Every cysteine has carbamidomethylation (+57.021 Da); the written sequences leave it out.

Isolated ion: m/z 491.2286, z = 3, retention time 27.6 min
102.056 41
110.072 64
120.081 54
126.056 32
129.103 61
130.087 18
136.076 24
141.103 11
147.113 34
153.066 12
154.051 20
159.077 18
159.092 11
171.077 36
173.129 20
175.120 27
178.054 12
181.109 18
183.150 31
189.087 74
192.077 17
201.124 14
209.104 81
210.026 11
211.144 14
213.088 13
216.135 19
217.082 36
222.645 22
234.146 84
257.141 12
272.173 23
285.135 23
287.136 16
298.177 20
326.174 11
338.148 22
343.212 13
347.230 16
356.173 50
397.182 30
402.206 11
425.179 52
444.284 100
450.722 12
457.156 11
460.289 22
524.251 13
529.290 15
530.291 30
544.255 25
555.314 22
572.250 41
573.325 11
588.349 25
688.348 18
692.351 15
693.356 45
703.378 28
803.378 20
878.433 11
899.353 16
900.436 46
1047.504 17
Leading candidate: SEAHFPDDEPISK, probability 0.99
Modified residues: none; Calculated monoisotopic mass: 1470.6627 Da; Mass error: +0.9 ppm; Share of listed intensity explained: 72%; Bond coverage: 10 of 12; Residues whose order the peaks leave open: S1-E2, A3-H4
Fragment annotation:
m/z 444.284: y(4)
m/z 234.146: y(2)
m/z 209.104: internal AH
m/z 189.087: a(2)
m/z 110.072: imm. H
m/z 129.103: y(1)-H2O
m/z 120.081: imm. F
m/z 425.179: b(4)
m/z 356.173: internal AHF
m/z 900.436: y(8)
m/z 102.056: imm. E
m/z 572.250: b(5)
m/z 217.082: b(2)
m/z 147.113: y(1)
m/z 183.150: internal PI-CO
m/z 397.182: a(4)
m/z 544.255: a(5)
m/z 285.135: internal HF
m/z 338.148: internal EAH
m/z 222.645: y(4)++
m/z 555.314: y(5)-H2O
m/z 803.378: y(7)
m/z 298.177: internal PIS
m/z 173.129: internal IS-CO
m/z 216.135: y(2)-H2O
m/z 688.348: y(6)
m/z 181.109: internal AH-CO
m/z 130.087: y(1)-NH3
m/z 1047.504: y(9)
m/z 899.353: b(8)
m/z 347.230: y(3)
m/z 201.124: internal IS
m/z 211.144: internal PI
m/z 524.251: y(9)++
m/z 213.088: internal PD
m/z 257.141: internal HF-CO
m/z 450.722: y(8)++
m/z 573.325: y(5)
m/z 457.156: internal PDDE

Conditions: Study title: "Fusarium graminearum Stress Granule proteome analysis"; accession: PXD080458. Source organism: Fusarium graminearum. Experimental condition: extract: stress granule-enriched fraction. The sample was digested using trypsin. The peptides were measured on Q Exactive.